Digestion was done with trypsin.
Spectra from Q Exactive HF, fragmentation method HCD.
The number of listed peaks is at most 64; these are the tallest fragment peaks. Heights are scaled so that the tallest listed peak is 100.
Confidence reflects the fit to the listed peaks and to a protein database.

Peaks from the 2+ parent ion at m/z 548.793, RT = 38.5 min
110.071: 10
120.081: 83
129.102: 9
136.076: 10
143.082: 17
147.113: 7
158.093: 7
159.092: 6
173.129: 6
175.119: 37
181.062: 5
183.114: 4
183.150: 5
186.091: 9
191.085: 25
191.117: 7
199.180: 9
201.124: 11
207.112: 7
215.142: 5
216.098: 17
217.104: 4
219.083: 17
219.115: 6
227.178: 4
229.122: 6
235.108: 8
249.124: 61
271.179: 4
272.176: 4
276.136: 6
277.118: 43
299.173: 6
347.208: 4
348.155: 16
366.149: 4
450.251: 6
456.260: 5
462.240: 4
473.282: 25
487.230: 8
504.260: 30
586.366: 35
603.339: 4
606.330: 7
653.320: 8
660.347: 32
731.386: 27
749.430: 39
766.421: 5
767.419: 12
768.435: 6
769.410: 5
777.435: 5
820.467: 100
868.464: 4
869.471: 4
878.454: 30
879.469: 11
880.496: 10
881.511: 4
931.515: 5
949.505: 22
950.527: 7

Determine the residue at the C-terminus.
Arginine (R)

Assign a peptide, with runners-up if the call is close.
* FEAYINALR: 99%

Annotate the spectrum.
120.081 -> immonium F | 136.076 -> immonium Y | 158.093 -> y_1-NH3 | 175.119 -> y_1 | 207.112 -> int AY-CO | 235.108 -> int AY | 249.124 -> a_2 | 271.179 -> y_2-NH3 | 277.118 -> b_2 | 299.173 -> int INA | 348.155 -> b_3 | 456.260 -> y_4-NH3 | 473.282 -> y_4 | 586.366 -> y_5 | 749.430 -> y_6 | 820.467 -> y_7 | 949.505 -> y_8

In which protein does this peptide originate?
KRT4 protein (KRT4, A4IFP2), residues 198 to 206.

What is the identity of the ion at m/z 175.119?
That's y_1 at m/z 175.119, in other words the last residue (R), charge 1+.

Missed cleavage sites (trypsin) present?
There are none.

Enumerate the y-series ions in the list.
y1, y4, y5, y6, y7 and y8.